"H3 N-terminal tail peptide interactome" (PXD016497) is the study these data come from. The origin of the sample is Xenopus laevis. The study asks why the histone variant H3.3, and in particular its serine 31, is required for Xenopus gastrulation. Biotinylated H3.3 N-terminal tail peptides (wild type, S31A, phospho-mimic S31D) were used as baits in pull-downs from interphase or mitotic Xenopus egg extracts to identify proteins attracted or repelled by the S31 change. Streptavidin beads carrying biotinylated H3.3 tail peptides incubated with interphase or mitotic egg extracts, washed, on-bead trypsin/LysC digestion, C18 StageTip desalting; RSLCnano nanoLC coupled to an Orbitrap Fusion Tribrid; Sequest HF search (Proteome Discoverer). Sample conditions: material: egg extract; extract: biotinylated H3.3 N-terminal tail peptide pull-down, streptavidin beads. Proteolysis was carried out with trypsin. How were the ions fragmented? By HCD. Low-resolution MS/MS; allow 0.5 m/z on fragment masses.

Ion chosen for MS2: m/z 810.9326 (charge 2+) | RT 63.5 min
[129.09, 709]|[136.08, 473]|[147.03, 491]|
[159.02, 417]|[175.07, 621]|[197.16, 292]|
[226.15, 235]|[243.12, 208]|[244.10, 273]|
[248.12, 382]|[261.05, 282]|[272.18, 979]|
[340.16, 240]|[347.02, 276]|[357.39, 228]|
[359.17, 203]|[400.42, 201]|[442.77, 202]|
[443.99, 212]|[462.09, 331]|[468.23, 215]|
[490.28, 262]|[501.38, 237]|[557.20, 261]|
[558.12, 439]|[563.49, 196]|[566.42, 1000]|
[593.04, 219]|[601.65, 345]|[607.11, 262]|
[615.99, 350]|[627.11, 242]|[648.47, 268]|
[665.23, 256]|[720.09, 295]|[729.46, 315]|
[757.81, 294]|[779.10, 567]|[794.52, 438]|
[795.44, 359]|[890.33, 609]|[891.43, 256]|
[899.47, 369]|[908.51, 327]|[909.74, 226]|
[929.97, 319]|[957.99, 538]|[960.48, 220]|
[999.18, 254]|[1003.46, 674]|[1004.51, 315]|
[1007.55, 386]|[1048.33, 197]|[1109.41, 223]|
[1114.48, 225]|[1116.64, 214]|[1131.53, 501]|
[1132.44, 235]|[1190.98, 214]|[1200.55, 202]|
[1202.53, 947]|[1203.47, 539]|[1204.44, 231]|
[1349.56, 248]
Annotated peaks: 147.03 [y1 +K]; 248.12 [y2 +T]; 462.09 [y4 +TI]; 648.47 [y6 +GE]; 890.33 [y8 +NQ]; 1003.46 [y9 +L]; 1131.53 [y10 +Q]; 566.42 [y10^2]; 1202.53 [y11 +A]; 601.65 [y11^2]; 1349.56 [y12 +F]; 159.02 [b2 +SA]; 272.18 [b3 +L]; 490.28 [b5 +FA]; 129.09 [y1-H2O]; 1114.48 [y10-NH3]; 557.20 [y10-H2O^2]; 244.10 [a3]; 891.43 [y8 iso1]; 1004.51 [y9 iso1]; 1132.44 [y10 iso1]; 1203.47 [y11 iso1]
ID: SALFAQLNQGETITK - 99%
Modifications: none | Calculated mass: 1619.8519 Da | Error: -0.8 ppm | Neutral mass: 1619.851 Da | Order not fixed by the main ion series: S1-A2, N8-Q9, G10-E11, T12-I13